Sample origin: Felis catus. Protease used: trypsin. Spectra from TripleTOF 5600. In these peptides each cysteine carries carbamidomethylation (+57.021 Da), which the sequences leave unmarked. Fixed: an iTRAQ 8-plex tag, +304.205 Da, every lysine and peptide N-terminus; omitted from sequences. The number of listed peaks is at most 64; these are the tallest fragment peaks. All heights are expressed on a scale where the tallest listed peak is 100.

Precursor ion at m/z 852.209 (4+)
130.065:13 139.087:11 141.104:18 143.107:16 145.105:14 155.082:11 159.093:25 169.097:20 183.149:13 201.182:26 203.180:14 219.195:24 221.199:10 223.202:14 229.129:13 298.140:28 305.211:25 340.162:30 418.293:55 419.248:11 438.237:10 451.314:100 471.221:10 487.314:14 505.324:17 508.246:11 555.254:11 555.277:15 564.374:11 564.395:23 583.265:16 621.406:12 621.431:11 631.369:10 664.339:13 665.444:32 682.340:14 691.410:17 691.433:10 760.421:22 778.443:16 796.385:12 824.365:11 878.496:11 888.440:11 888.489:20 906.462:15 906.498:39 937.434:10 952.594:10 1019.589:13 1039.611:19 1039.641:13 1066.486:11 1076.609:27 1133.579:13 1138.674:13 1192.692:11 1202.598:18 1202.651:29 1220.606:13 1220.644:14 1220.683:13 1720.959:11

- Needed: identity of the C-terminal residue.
  Lysine [K].

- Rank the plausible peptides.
  LSWSQLGGSPAEPAPGGQGWVSSSLTLK, 0.99

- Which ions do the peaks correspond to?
  141.104: int(PA-CO)
155.082: int(PG)
159.093: imm W
169.097: int(PA)
298.140: int(PAE)
305.211: intact tag
340.162: int(PGGQ)
418.293: b(1)
451.314: y(1)
487.314: b(2)-H2O
505.324: b(2)
564.395: y(2)
583.265: int(PGGQGW)
665.444: y(3)
691.410: b(3)
760.421: b(4)-H2O
778.443: b(4)
878.496: a(5)
888.489: b(5)-H2O
906.498: b(5)
952.594: y(6)
1019.589: b(6)
1039.641: y(7)
1076.609: b(7)
1202.651: b(9)-H2O
1220.644: b(9)
1720.959: y(14)

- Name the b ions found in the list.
  b1, b2, b3, b4, b5, b6, b7 and b9.

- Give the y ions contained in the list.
  y1, y2, y3, y6, y7 and y14.

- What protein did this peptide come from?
  Ig-like domain-containing protein (BCAM, A0ABI7Y6U1), residues 476 to 503.